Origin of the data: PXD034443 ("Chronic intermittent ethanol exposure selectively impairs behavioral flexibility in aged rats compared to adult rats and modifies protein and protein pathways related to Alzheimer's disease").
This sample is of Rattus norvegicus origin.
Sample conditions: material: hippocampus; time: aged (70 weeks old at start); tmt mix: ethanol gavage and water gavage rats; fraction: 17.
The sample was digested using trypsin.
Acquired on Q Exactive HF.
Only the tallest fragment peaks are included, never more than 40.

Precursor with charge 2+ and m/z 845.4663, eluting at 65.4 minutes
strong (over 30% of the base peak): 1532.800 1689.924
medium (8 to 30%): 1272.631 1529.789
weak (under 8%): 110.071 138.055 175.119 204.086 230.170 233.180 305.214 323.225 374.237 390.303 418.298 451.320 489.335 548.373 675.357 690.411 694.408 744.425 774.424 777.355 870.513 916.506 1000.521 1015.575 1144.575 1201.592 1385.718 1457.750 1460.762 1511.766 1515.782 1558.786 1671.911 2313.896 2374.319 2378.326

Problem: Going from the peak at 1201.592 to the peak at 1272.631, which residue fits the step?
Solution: The interval measures 71.039 and matches alanine (A), residue mass 71.037.

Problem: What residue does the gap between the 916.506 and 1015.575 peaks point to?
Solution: That is a gap of 99.069, so it matches valine (V) (residue mass 99.068).

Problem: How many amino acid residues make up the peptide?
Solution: 14 residues.

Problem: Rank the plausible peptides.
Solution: (tmtpro)-LAGGSPEVWAGSVR
Confidence: 0.99

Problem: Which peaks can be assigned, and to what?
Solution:
m/z 175.12: y1+
m/z 675.36: y6+
m/z 774.42: y7+
m/z 1000.52: y9+
m/z 1144.58: y11+
m/z 1201.59: y12+
m/z 1272.63: y13+
m/z 418.30: b1+
m/z 489.34: b2+
m/z 690.41: b5+
m/z 916.51: b7+
m/z 1015.58: b8+
m/z 390.30: a1+
m/z 1689.92: p+
m/z 305.21: tag ion

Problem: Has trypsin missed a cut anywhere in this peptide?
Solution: No, none.